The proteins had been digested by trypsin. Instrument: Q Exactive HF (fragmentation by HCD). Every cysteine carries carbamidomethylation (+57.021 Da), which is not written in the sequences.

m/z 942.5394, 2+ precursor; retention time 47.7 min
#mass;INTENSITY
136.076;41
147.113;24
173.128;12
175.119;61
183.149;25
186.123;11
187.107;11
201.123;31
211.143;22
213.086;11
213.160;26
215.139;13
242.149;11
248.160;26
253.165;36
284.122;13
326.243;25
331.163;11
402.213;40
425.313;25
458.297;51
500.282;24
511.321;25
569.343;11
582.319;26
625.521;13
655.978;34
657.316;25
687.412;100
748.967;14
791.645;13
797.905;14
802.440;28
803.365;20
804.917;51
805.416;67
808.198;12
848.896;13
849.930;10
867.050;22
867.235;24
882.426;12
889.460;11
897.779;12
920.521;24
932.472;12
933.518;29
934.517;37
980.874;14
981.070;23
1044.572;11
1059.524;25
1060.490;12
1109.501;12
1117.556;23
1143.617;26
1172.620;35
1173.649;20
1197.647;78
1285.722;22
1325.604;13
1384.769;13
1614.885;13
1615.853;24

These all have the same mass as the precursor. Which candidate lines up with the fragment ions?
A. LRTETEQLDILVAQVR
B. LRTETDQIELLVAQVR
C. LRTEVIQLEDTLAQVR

Pick C, LRTEVIQLEDTLAQVR. The number of matched b and y ions is 4 for A, 4 for B and 10 for C.

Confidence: fairly high, 90%
Peak labels: 687.412 (y6), 1197.647 (b10), 175.119 (y1), 253.165 (b2-NH3), 1172.620 (y10), 933.518 (p-H2O^2), 802.440 (y7), 582.319 (b5-NH3), 500.282 (b4), 1285.722 (y11), 1384.769 (y12), 1614.885 (y14), 1044.572 (y9), 569.343 (y5-NH3)